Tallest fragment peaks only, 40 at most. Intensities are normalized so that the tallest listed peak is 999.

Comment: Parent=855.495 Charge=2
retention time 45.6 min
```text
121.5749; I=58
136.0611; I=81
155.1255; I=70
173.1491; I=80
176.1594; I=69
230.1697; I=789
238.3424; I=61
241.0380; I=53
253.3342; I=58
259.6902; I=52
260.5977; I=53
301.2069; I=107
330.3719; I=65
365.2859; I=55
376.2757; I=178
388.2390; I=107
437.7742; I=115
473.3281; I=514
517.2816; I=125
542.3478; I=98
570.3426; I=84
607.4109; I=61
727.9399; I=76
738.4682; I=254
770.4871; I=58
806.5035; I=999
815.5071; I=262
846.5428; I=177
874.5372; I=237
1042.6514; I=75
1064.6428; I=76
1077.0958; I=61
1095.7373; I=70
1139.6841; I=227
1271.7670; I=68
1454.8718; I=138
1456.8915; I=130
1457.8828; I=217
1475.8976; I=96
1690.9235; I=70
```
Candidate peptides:
#1 (+229.16)-ASEK(+229.16)PVS(+79.97)PK(+229.16), 99%
Mods: a TMT 6/10/11-plex tag on the N-terminus, a TMT 6/10/11-plex tag on K4, phosphorylation on S7 and a TMT 6/10/11-plex tag on K9
Elemental formula: C65[13C]12H132N14[15N]3O23P
Theoretical neutral mass: 1708.9733 Da
Matched intensity: 66%
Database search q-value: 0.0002
Protein: Rho guanine nucleotide exchange factor 7 (ARHGEF7, Q14155)
Protein's organism: Homo sapiens
Neutral mass: 1708.975 Da
Order taken from the database: P5-S7
Matched peaks:
376.2757	y1
473.3281	y2
301.2069	b1
388.2390	b2
517.2816	b3
874.5372	b4
437.7742	b4(2+)
542.3478	y3-H3PO4
738.4682	y5-H3PO4
1095.7373	y6-H3PO4
1139.6841	b7-H3PO4
570.3426	b7-H3PO4(2+)
846.5428	a4
806.5035	precursor-H3PO4(2+)
230.1697	intact tag

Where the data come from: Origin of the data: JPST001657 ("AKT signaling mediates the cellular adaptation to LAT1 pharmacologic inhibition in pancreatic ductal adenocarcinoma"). Sample species: Homo sapiens. Cleavage enzyme: trypsin. Run on Q Exactive.